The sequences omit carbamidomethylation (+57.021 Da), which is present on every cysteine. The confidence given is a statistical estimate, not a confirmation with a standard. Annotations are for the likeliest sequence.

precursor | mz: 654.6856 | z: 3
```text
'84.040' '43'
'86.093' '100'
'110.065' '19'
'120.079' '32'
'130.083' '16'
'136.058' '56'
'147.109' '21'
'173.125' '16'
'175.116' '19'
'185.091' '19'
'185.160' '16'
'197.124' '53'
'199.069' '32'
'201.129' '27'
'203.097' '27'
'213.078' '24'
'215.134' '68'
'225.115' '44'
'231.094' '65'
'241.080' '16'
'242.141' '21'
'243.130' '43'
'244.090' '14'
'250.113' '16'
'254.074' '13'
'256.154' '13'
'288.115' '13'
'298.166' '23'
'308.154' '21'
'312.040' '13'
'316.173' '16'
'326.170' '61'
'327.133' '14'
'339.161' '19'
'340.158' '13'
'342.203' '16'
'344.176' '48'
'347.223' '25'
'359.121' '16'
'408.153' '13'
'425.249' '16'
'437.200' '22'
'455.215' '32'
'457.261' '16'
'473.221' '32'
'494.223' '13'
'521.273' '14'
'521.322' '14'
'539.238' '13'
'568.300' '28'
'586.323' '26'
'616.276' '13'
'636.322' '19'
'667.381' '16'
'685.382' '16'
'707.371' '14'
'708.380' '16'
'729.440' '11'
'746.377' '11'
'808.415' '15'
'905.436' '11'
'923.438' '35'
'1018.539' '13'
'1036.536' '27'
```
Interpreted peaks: {"86.093": "imm. L/I", "130.083": "y1-NH3+", "147.109": "y1+", "215.134": "a2+", "225.115": "b2-H2O+", "231.094": "internal TE", "243.130": "b2+", "288.115": "internal DTA", "326.170": "b3-H2O+", "342.203": "internal EIV", "344.176": "b3+", "347.223": "y3+", "455.215": "b4-H2O+", "457.261": "internal ITEI", "473.221": "b4+", "521.273": "y5+", "568.300": "b5-H2O+", "586.323": "b5+", "636.322": "y6+", "667.381": "b6-H2O+", "685.382": "b6+", "707.371": "y7+", "808.415": "y8+", "905.436": "y9-H2O+", "923.438": "y9+", "1018.539": "y10-H2O+", "1036.536": "y10+"}
Leading candidate: EITEIVLQLDTADSSSIK
Confidence in the match: firm, 99%
Other possibilities: none
Molecular formula: C84H144N20O33 | Calculated monoisotopic mass: 1961.0205 Da | Mass error: +7.4 ppm | Explained intensity: 52% | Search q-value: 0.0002 | Measured neutral mass: 1961.035 Da | Order not fixed by the main ion series: E1-I2, L7-Q8, S16-I17

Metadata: enzyme=trypsin.